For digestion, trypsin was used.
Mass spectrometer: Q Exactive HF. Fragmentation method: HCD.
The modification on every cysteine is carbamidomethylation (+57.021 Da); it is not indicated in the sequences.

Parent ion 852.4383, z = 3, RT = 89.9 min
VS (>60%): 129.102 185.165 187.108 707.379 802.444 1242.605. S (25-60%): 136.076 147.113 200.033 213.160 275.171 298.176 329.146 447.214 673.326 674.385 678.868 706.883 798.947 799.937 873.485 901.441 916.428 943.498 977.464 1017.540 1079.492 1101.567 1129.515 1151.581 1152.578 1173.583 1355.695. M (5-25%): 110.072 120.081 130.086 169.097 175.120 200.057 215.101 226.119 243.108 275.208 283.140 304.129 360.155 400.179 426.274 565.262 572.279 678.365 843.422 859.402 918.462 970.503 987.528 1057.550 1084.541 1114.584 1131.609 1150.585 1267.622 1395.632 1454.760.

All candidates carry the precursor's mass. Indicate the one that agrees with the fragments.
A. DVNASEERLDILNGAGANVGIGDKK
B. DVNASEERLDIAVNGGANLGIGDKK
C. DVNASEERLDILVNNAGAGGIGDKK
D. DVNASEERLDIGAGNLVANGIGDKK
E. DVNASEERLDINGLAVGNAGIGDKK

C: DVNASEERLDILVNNAGAGGIGDKK.

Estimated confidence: high
Peak annotations: 129.102: y1-H2O | 130.086: y1-NH3 | 147.113: y1 | 187.108: a2 | 215.101: b2 | 243.108: int(NAG) | 275.208: y2 | 329.146: b3 | 400.179: b4 | 565.262: b10^2 | 674.385: y7 | 802.444: y9 | 873.485: y10 | 970.503: y11-NH3 | 987.528: y11 | 1084.541: y12-NH3 | 1101.567: y12 | 1129.515: b10 | 1242.605: b11 | 1355.695: b12 | 1454.760: b13